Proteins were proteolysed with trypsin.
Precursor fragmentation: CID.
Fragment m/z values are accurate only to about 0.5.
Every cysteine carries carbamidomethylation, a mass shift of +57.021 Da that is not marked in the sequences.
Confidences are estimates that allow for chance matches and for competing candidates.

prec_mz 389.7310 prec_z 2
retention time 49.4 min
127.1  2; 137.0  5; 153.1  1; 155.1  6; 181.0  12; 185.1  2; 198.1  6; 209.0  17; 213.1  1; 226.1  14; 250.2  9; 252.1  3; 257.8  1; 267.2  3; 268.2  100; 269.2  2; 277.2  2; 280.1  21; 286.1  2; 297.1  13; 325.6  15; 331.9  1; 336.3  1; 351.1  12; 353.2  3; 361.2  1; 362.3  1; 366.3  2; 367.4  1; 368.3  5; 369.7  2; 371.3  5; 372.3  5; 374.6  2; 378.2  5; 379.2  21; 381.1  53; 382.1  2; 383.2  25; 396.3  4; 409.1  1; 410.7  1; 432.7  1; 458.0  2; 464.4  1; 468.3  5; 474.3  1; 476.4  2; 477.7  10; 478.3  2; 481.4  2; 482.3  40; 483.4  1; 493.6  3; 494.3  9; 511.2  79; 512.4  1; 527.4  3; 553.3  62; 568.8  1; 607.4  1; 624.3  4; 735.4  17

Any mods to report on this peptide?
Yes. Present: a heavy SILAC label on K7.

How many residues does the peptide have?
Residue count: 7.

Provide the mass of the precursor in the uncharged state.
777.447 Da = 2 × (m/z − 1.00728).

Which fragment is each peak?
155.1 [y1], 511.2 [y4], 624.3 [b6], 137.0 [y1-H2O], 379.2 [y3-H2O], 250.2 [y2-H2O or b3-H2O], 268.2 [y2 or b3], 494.3 [y4-NH3 or b5-NH3], 381.1 [p-H2O 2+], 512.4 [y4 isotope]

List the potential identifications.
AVPNELK[+8.0142] (confidence 85%); alternatively another sequence or form (confidence 15%)

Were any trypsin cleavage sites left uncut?
It has none.

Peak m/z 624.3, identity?
The signal at m/z 624.3 is annotated b6: the first 6 residues (AVPNEL), charge 1+.

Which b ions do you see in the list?
b6.